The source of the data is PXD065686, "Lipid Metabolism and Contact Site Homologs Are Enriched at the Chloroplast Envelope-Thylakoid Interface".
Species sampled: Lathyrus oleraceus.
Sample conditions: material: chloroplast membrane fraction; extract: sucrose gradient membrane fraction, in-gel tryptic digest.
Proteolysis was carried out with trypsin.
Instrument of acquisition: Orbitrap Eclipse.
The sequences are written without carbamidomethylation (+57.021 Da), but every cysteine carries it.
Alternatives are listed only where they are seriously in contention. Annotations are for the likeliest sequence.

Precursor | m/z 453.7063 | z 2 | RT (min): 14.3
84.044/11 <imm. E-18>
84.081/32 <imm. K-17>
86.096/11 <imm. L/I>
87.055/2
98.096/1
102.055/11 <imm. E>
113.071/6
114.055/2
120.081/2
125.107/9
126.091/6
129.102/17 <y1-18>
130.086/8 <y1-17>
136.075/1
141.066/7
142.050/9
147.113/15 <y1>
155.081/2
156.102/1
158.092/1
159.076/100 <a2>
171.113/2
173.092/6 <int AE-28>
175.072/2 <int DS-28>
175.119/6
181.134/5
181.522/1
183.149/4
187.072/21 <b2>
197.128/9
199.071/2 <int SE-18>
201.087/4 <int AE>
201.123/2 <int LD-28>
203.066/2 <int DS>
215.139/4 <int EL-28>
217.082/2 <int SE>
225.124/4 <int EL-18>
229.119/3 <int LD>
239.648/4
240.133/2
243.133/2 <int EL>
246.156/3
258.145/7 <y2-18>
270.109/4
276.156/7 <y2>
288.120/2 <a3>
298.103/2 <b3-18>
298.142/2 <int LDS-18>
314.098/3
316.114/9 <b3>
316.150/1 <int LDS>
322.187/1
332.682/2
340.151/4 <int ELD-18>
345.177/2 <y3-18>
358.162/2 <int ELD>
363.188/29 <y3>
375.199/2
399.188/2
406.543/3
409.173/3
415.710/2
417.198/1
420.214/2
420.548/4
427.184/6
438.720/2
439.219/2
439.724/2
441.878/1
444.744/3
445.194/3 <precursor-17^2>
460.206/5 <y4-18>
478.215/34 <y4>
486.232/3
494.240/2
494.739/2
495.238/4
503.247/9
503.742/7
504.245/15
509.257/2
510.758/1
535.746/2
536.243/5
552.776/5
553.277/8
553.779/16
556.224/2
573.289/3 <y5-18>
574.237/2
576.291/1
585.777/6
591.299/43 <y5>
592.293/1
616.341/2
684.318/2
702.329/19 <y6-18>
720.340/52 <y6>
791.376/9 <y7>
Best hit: N(deam)AELDSEK, confident, 99%
Modifications: deamidation on N1
Monoisotopic mass: 905.3978 Da
Explained intensity: 68%
Bond coverage: 7 of 7
Neutral mass: 905.398 Da
Order not fixed by the main ion series: none